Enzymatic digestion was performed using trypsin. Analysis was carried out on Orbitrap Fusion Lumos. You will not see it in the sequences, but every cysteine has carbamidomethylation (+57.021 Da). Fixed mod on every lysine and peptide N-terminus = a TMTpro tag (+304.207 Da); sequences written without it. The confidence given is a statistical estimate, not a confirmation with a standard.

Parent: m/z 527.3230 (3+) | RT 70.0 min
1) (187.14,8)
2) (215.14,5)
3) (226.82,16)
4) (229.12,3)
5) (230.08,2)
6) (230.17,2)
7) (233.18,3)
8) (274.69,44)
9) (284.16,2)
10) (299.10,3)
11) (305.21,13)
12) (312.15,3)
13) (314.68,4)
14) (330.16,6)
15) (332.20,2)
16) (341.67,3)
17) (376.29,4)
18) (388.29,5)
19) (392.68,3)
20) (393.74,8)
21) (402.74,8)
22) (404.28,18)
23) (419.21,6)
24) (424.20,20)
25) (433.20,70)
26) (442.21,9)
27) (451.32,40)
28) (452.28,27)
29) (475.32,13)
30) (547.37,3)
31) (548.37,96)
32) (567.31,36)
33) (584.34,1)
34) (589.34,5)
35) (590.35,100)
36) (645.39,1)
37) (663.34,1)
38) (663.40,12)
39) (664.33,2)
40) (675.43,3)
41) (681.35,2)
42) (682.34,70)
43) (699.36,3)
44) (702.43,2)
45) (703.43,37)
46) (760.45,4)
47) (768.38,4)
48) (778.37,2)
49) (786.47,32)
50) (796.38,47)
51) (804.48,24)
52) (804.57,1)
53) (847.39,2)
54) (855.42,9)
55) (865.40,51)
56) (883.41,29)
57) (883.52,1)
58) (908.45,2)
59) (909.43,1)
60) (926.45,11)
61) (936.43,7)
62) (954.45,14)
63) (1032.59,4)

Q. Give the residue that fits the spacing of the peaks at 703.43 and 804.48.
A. The observed gap, 101.05, agrees with the residue mass of threonine (T), 101.05.

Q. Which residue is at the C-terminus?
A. That is lysine (K).

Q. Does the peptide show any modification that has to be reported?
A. Modifications to report: none.

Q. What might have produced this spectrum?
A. VADITLDPK
ID confidence: 0.99
Competing matches: none found

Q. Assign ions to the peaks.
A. 451.32: y1, 548.37: y2, 274.69: y2²⁺, 663.40: y3, 332.20: y3²⁺, 404.28: b1, 475.32: b2, 590.35: b3, 703.43: b4, 804.48: b5, 1032.59: b7, 645.39: y3-H2O, 786.47: b5-H2O, 376.29: a1, 675.43: a4, 187.14: IT-CO internal, 215.14: IT internal, 229.12: DI internal, 312.15: DIT-H2O internal, 330.16: DIT internal, 305.21: cleaved tag

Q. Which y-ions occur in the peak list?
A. y1, y2 and y3.

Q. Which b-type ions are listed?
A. b1, b2, b3, b4, b5 and b7.

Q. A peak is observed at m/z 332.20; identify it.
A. At m/z 332.20: y3²⁺, corresponding to the last 3 residues (DPK), charge 2+.

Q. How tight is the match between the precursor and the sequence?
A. The error is -0.4 ppm relative to the theoretical m/z of 527.3232.